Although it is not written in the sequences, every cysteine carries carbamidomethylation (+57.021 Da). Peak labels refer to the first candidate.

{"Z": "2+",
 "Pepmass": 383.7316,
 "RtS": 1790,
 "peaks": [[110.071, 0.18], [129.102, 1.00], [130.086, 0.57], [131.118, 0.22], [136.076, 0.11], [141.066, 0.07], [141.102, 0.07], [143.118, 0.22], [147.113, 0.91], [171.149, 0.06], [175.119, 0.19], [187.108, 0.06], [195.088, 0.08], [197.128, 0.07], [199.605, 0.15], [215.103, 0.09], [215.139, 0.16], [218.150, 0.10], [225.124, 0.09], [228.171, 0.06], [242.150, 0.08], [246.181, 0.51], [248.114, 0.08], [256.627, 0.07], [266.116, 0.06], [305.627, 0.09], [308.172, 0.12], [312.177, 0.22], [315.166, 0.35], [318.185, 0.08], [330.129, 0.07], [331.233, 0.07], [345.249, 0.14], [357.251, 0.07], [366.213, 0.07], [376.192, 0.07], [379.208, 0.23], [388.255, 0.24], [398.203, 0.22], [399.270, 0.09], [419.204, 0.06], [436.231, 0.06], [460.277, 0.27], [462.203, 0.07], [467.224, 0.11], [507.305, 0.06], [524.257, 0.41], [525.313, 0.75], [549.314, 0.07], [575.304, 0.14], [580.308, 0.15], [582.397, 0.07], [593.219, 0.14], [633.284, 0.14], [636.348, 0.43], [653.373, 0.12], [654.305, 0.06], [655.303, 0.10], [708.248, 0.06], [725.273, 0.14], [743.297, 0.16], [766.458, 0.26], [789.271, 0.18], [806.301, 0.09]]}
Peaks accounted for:
immonium H	110.07
y_1-H2O	129.10
y_1-NH3	130.09
y_1	147.11
y_2	218.15
b_2-NH3	225.12
b_2	242.15
HGL internal	308.17
y_3	331.23
b_3	379.21
y_4	388.26
b_4-NH3	419.20
b_4	436.23
y_5	525.31
b_5	549.31
y_6-NH3	636.35
y_6	653.37
prec	766.46
Candidate sequences:
1) LQHGLAK, probability 0.99
Theoretical neutral mass: 765.4497 Da; Matched intensity: 46%; Bonds covered: 6 of 6; Measured neutral mass: 765.449 Da; Residues the ladder does not order: none

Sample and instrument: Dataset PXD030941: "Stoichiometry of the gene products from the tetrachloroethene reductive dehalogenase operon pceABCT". The proteins had been digested by trypsin. What were the spectra measured on? Orbitrap Exploris 480.